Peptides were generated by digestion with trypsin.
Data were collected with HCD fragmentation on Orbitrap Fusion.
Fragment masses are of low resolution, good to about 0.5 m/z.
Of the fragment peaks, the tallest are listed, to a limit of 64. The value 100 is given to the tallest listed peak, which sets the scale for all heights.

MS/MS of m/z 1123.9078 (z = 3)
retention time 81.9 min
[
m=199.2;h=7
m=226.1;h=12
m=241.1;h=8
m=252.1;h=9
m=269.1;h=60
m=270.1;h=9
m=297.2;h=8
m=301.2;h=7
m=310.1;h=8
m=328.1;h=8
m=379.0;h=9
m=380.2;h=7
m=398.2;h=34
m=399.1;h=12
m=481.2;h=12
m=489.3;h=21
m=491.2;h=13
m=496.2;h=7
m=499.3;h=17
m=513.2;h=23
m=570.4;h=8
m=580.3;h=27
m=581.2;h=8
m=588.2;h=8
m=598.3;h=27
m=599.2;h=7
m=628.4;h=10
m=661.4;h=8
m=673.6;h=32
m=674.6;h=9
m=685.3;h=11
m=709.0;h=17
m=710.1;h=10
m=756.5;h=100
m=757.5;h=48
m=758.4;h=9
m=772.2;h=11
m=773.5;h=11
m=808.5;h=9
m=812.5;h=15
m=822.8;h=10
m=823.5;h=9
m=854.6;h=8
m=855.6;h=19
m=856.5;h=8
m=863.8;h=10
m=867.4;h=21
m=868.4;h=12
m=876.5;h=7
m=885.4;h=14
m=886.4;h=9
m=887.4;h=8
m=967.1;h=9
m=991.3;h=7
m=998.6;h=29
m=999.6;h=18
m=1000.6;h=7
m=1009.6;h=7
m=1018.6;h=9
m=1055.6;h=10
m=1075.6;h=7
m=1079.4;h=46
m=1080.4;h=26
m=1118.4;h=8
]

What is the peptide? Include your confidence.
- MHETVSSLLGSAPQATDVEAPTEYVPAVSVRK (99%)

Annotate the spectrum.
241.1 [a2], 269.1 [b2], 379.0 [y7++], 398.2 [b3], 399.1 [b3 isotope], 481.2 [b4-H2O], 489.3 [y4], 499.3 [b4], 570.4 [a5 or y5-H2O], 580.3 [b5-H2O], 581.2 [b5-H2O isotope], 598.3 [b5], 599.2 [b5 isotope], 673.6 [y12++], 685.3 [b6], 709.0 [y13++], 756.5 [y7], 757.5 [y7 isotope], 773.5 [y14++], 854.6 [b17-H2O++], 855.6 [y8], 856.5 [y8 isotope], 863.8 [b17++], 867.4 [b8-H2O], 868.4 [b8-H2O isotope], 885.4 [b8], 886.4 [b8 isotope], 998.6 [b9], 999.6 [b9 isotope], 1018.6 [y9], 1055.6 [b10], 1079.4 [y20++]

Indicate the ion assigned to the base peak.
Ion y7 is the peak at m/z 756.5: the last 7 residues (PAVSVRK), charge 1+.

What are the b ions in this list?
b2, b3, b4, b5, b6, b8, b9, b10 and b17.

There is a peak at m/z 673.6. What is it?
m/z 673.6 is y12++: the last 12 residues (PTEYVPAVSVRK), charge 2+.